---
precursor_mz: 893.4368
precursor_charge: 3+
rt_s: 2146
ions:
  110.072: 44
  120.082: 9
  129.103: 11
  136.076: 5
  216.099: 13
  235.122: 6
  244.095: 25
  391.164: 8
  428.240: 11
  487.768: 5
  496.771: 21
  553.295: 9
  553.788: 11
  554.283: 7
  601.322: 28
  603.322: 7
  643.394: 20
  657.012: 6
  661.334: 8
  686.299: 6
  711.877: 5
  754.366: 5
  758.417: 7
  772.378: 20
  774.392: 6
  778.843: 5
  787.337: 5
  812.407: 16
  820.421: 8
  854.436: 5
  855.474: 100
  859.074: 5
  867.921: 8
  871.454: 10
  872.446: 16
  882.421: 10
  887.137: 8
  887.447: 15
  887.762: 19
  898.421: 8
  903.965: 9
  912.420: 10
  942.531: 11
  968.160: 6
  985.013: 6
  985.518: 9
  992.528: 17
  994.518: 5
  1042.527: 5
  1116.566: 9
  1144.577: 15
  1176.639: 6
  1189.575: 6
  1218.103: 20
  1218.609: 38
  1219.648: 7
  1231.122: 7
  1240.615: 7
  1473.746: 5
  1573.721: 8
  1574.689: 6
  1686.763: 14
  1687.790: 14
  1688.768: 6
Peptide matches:
1. NEFGFDYLRDNMAIHPDQLVQR 65%
2. NEFGFDYLRDNMALHPDQLVQR 35%
I/L variants: identical fragment masses.
Observed mass: 2677.289 Da
Annotation (best match):
immonium H	110.072
immonium F	120.082
immonium Y	136.076
a2	216.099
int. HP	235.122
b2	244.095
b3	391.164
y7^2+	428.240
y8-H2O^2+	487.768
y8^2+	496.771
y5	643.394
b11^2+	686.299
y6	758.417
b13-NH3^2+	778.843
b13^2+	787.337
y20^3+	812.407
y7	855.474
precursor-H2O^3+	887.447
precursor-NH3^3+	887.762
b15^2+	912.420
y16^2+	985.013
y16^2+ iso1	985.518
y8	992.528
y17^2+	1042.527
y19^2+	1144.577
y10	1176.639
y20^2+	1218.103
y20^2+ iso1	1218.609
b14	1686.763

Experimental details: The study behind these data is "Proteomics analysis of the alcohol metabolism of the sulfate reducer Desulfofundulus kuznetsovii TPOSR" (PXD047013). Sample species: Desulfofundulus sp. TPOSR. Sample conditions: strain: TPOSR (DSM 110707); genome: GCF_011393055.1; material: cells; treatment: methanol (20 mM) as electron donor; time: mid-exponential phase. Enzyme: trypsin. Acquisition details: instrument Orbitrap Exploris 480, fragmentation HCD.